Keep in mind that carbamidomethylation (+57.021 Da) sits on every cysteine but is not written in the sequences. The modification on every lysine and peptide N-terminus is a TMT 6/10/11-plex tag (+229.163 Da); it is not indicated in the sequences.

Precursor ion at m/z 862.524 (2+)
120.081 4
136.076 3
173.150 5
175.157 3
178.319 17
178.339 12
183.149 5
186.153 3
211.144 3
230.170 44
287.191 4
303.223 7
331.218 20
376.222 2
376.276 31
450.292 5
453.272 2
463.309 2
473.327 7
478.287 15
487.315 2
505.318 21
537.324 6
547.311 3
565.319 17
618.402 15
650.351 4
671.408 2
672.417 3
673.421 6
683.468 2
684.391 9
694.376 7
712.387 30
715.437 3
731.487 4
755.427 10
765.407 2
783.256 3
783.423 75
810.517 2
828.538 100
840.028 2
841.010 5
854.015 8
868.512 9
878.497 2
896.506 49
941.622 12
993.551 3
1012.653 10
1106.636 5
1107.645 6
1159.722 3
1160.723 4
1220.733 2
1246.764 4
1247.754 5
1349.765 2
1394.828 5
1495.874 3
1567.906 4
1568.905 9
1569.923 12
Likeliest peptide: TFSFAIPLIEK, 99%
Calculated mass: 1723.0326 Da; Matched intensity: 80%; Bonds covered: 10 of 10; Protein's organism: Homo sapiens
Peak labels: 120.081 is F immonium | 183.149 is internal-IP-CO | 211.144 is internal-IP | 230.170 is tag ion | 303.223 is a1 | 331.218 is b1 | 376.276 is y1 | 450.292 is a2 | 453.272 is internal-PLIE | 478.287 is b2 | 505.318 is y2 | 537.324 is a3 | 547.311 is b3-H2O | 565.319 is b3 | 618.402 is y3 | 684.391 is a4 | 694.376 is b4-H2O | 712.387 is b4 | 731.487 is y4 | 755.427 is a5 | 765.407 is b5-H2O | 783.423 is b5 | 828.538 is y5 | 854.015 is precursor-NH3^2 | 868.512 is a6 | 878.497 is b6-H2O | 896.506 is b6 | 941.622 is y6 | 993.551 is b7 | 1012.653 is y7 | 1106.636 is b8 | 1107.645 is b8+i | 1159.722 is y8 | 1160.723 is y8+i | 1246.764 is y9

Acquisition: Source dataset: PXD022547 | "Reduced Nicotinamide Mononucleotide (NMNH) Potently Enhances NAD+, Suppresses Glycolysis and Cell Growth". The analysed material came from Homo sapiens. Sample conditions: material: cultured cells. Peptides were generated by digestion with trypsin. Spectra were recorded on Orbitrap Fusion Lumos using HCD fragmentation.